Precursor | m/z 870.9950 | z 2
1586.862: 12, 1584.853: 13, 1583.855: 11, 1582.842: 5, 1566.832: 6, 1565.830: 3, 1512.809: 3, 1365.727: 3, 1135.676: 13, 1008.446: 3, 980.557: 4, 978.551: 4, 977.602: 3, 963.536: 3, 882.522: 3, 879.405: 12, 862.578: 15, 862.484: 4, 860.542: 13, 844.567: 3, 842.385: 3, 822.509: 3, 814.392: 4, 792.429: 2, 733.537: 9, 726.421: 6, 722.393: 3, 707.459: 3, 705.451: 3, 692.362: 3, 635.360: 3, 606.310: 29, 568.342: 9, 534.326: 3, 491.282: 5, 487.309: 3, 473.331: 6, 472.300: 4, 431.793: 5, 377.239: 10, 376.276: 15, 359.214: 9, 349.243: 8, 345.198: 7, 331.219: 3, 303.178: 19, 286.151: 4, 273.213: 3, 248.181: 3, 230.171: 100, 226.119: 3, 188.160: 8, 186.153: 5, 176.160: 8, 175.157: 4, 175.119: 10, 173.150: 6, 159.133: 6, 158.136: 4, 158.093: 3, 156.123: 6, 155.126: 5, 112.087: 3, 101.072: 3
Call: (tmt)-FNDGTDEK(tmt)K(tmt) (99%)
Modified residues: a TMT 6/10/11-plex tag on the N-terminus, a TMT 6/10/11-plex tag on K8 and a TMT 6/10/11-plex tag on K9
Molecular formula: C68[13C]12H128N15[15N]3O24
Theoretical neutral mass: 1739.9662 Da
Backbone bonds with an ion: 7 of 8
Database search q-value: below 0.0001
Protein match: ATP synthase F(1) complex subunit alpha, mitochondrial (Atp5f1a, Q03265)
Protein positions: 232-240
Protein's organism: Mus musculus
Measured neutral mass: 1739.975 Da
Order taken from the database: G4-T5
Peaks accounted for:
376.276 → y1
733.537 → y2
862.578 → y3
977.602 → y4
1135.676 → y6
568.342 → y6^2
377.239 → b1
491.282 → b2
606.310 → b3
879.405 → b6
1008.446 → b7
844.567 → y3-H2O
349.243 → a1
862.484 → prec-NH3^2
230.171 → whole tag

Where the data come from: Source organism: Mus musculus. Proteolytic enzyme: trypsin. The mass spectrometer used for acquisition was Q Exactive HF.